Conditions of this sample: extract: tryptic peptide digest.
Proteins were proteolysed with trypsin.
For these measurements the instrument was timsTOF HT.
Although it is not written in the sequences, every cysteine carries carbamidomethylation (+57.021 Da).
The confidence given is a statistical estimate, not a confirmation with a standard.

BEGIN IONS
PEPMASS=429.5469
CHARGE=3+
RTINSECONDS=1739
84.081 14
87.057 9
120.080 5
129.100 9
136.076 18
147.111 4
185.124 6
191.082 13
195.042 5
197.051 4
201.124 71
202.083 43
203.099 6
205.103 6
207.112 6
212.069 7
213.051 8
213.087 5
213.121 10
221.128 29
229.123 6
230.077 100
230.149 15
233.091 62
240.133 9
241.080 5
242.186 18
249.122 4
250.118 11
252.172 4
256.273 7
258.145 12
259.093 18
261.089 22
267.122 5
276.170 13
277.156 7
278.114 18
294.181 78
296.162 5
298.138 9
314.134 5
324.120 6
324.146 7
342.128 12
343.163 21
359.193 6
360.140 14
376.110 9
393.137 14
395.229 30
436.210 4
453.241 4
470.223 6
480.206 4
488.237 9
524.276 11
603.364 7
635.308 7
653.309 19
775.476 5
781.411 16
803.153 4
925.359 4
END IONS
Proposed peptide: YNDLKEETFK - 0.99
Molecular formula: C58H87N13O20
Theoretical neutral mass: 1285.6190 Da
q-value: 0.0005
Precursor neutral mass: 1285.619 Da
Order taken from the database: Y1-N2
Assignments: immonium K-NH3 = 84.081, immonium N = 87.057, immonium F = 120.080, immonium Y = 136.076, y1 = 147.111, a2 = 250.118, b2-NH3 = 261.089, y2-H2O = 276.170, y2-NH3 = 277.156, b2 = 278.114, y2 = 294.181, internal EET-H2O = 342.128, internal NDL = 343.163, internal EET = 360.140, b3-NH3 = 376.110, b3 = 393.137, y3 = 395.229, internal KEET = 488.237, y4 = 524.276, y5-H2O = 635.308, y5 = 653.309, y6 = 781.411